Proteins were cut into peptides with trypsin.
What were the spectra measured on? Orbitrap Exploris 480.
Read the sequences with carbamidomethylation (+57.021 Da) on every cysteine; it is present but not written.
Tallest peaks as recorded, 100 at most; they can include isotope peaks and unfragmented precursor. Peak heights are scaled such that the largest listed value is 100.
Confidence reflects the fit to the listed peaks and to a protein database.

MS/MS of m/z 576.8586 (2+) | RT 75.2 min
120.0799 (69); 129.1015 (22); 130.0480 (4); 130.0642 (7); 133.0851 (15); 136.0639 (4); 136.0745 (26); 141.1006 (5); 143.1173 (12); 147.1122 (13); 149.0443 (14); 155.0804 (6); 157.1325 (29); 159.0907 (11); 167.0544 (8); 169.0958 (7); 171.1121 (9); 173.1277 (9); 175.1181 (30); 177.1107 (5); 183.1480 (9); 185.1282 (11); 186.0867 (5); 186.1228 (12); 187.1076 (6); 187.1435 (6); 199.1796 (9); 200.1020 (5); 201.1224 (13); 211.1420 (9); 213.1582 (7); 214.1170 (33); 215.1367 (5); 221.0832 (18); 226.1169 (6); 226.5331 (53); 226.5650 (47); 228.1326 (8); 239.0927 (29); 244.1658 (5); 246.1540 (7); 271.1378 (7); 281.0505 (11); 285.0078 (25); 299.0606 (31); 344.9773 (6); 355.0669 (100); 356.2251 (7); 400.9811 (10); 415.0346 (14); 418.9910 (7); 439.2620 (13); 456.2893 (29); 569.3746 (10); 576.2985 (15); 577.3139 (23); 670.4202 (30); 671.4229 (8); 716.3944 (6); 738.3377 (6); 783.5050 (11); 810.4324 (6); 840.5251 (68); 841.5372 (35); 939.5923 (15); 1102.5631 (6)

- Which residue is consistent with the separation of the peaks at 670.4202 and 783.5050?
  The distance between the peaks is 113.0848, which fits the residue mass of leucine or isoleucine (L/I), 113.0841.

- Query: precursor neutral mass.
  First m/z − 1.00728, then × 2: 1151.703 Da.

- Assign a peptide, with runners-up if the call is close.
  1. GGVVGLTLPLAR [99%]

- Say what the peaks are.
  175.1181 = y1 | 186.1228 = a3 | 214.1170 = b3 | 246.1540 = y2 | 439.2620 = y4-NH3 | 456.2893 = y4 | 569.3746 = y5 | 670.4202 = y6 | 671.4229 = y6 isotope | 783.5050 = y7 | 840.5251 = y8 | 939.5923 = y9